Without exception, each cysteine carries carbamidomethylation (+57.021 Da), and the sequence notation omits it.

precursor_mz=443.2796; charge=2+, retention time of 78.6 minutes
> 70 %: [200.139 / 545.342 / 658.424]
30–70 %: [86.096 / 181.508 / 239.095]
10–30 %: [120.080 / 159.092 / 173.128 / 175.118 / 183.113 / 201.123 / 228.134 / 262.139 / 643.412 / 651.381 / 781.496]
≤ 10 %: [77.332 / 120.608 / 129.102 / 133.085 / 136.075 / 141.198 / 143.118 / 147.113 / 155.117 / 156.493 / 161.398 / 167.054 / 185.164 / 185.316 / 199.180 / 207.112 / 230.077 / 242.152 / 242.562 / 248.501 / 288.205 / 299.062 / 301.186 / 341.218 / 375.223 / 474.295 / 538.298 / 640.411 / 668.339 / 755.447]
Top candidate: NLLTGLVR
Estimated confidence: 0.60
Measured neutral mass: 884.545 Da
Assigned peaks: Imm-L/I (86.096); y1 (175.118); a2 (200.139); b2 (228.134); b3 (341.218); y5 (545.342); y6-H2O (640.411); y6 (658.424)

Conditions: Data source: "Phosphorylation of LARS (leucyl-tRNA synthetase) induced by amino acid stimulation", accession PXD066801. The biological source of the sample is Homo sapiens. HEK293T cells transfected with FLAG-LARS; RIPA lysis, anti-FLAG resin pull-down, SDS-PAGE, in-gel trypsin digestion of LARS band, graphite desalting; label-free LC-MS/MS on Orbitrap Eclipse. Protease used: trypsin. Acquired on Orbitrap Eclipse.